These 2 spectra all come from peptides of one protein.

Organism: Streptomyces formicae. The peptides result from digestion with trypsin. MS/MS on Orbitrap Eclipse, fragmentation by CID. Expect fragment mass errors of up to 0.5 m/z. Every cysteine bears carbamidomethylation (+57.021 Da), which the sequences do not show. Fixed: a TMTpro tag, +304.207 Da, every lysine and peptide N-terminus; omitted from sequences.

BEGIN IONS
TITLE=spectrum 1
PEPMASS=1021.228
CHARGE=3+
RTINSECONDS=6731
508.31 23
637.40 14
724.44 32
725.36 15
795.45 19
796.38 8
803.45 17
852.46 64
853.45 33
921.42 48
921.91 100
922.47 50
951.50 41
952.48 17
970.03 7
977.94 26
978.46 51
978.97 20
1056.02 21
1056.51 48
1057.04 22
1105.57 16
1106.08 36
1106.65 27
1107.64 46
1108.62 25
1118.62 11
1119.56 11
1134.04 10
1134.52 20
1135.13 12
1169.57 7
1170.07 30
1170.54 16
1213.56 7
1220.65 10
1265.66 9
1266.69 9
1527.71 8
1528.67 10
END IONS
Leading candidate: ATAAAISEVFDFSNLIGVVGASEGK
Match confidence: 0.99
Alternative assignments: nothing close
Assigned peaks: 508.31 is y2 | 637.40 is y3 | 724.44 is y4 | 725.36 is y4 isotope | 795.45 is y5 | 796.38 is y5 isotope | 803.45 is b6 | 852.46 is y6 | 853.45 is y6 isotope | 921.91 is b15 2+ | 951.50 is y7 | 952.48 is y7 isotope | 978.46 is b16 2+ | 1056.51 is b18 2+ | 1106.08 is b19 2+ | 1107.64 is y9 | 1108.62 is y9 isotope | 1118.62 is b9 | 1134.52 is b20 2+ | 1170.07 is b21 2+ | 1220.65 is y10 | 1265.66 is b10 | 1266.69 is b10 isotope | 1527.71 is b12

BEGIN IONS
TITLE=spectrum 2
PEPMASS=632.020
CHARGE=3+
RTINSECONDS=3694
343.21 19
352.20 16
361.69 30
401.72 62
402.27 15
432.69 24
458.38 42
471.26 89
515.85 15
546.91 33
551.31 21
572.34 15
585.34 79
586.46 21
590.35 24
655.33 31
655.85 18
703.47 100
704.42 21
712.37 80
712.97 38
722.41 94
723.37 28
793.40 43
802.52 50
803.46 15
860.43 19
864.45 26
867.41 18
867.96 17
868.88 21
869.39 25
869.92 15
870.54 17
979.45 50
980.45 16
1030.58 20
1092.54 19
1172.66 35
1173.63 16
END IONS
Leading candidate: SPTIVLDAAHNPAGAR
Match confidence: 0.99
Alternative assignments: nothing close
Assigned peaks: 352.20 is b4 2+ | 361.69 is y7 2+ | 432.69 is y9 2+ | 471.26 is y5 | 515.85 is b7 2+ | 546.91 is y11 2+ | 551.31 is b8 2+ | 572.34 is b3-H2O | 585.34 is y6 | 586.46 is y6 isotope | 590.35 is b3 | 655.33 is b10 2+ | 703.47 is b4 or y14 2+ | 712.37 is b11 2+ | 722.41 is y7 | 723.37 is y7 isotope | 793.40 is y8 | 802.52 is b5 | 803.46 is b5 isotope | 860.43 is b15 2+ | 864.45 is y9 | 979.45 is y10 | 980.45 is y10 isotope | 1030.58 is b7 | 1092.54 is y11 | 1172.66 is b9 | 1173.63 is b9 isotope

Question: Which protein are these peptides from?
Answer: Dihydrofolate synthase/folylpolyglutamate synthase (KY5_2728c, A0A291Q898).

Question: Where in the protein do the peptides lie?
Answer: SPTIVLDAAHNPAGAR (388-403), ATAAAISEVFDFSNLIGVVGASEGK (404-428).

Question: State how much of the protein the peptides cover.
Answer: Coverage = 41/520 residues = 8%.